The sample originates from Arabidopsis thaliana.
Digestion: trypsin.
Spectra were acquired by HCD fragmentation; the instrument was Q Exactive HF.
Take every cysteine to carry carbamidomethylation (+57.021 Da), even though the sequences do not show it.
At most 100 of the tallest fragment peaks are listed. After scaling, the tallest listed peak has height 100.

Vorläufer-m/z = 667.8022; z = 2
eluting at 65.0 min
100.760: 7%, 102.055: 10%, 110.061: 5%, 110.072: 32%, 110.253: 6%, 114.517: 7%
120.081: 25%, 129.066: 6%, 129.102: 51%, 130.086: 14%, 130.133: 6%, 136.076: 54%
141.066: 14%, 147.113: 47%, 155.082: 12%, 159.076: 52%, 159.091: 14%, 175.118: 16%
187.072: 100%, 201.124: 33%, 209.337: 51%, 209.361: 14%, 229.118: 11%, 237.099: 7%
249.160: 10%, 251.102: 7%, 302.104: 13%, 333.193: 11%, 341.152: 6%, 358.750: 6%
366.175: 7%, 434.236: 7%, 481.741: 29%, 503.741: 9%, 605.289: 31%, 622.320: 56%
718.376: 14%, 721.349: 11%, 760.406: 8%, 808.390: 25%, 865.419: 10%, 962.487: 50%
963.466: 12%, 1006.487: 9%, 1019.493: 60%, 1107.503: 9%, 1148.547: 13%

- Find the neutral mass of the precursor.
  1333.590 Da [(m/z − 1.00728) × 2].

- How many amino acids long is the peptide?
  Its length is 12 residues.

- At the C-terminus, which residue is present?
  Lysine, i.e. K.

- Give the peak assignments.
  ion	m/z
immonium E	102.06
y1-H2O	129.10
y1-NH3	130.09
y1	147.11
int(GP)	155.08
a2	159.08
immonium W	159.09
b2	187.07
y2	333.19
y3	434.24
y8²⁺	481.74
y5-NH3	605.29
y5	622.32
y6	808.39
y7	865.42
y9	1019.49
y10	1148.55

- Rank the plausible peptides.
  GEEGPGWSTTWK
Probability: 99%
Other candidates: nothing close

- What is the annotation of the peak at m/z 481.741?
  The annotation at m/z 481.741 is y8²⁺, which stands for the last 8 residues (PGWSTTWK), charge 2+.

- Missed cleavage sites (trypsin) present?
  No.

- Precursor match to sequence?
  -3.0 ppm, based on a calculated m/z of 667.8042.

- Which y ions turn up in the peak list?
  y1, y2, y3, y5, y6, y7, y8, y9 and y10.